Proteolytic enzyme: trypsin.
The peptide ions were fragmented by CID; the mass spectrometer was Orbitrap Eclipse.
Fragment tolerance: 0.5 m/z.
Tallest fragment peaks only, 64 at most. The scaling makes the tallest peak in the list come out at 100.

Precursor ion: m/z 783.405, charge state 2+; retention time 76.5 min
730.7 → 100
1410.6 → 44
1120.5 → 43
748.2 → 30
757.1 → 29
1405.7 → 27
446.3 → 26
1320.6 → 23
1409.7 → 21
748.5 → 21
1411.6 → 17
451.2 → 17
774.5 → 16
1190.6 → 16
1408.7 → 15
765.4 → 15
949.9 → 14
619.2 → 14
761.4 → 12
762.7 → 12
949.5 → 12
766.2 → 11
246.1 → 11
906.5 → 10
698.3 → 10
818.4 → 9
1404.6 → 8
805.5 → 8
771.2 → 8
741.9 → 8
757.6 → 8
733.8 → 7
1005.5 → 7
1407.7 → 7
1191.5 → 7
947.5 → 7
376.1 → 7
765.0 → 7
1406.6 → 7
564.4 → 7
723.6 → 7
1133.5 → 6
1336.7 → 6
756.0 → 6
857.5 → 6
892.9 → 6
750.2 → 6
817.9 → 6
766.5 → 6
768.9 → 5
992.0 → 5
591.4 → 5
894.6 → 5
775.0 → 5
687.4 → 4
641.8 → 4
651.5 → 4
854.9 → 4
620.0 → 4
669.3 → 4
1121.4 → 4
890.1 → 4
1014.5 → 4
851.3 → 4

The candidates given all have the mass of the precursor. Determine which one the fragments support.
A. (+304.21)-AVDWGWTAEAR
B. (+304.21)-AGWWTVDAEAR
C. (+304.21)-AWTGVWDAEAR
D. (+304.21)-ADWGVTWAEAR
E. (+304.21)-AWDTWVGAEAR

It's B: (+304.21)-AGWWTVDAEAR. The counts of b and y ions that match are 8 for A, 13 for B, 8 for C, 8 for D and 7 for E.

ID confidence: 99%
Ions assigned:
* 246.1 = y2
* 376.1 = b1
* 446.3 = y4
* 591.4 = a3
* 619.2 = b3
* 761.4 = y7
* 774.5 = prec-H2O^2
* 805.5 = b4
* 906.5 = b5
* 947.5 = y8
* 1005.5 = b6
* 1120.5 = b7
* 1121.4 = b7 isotope
* 1133.5 = y9
* 1190.6 = y10
* 1320.6 = b9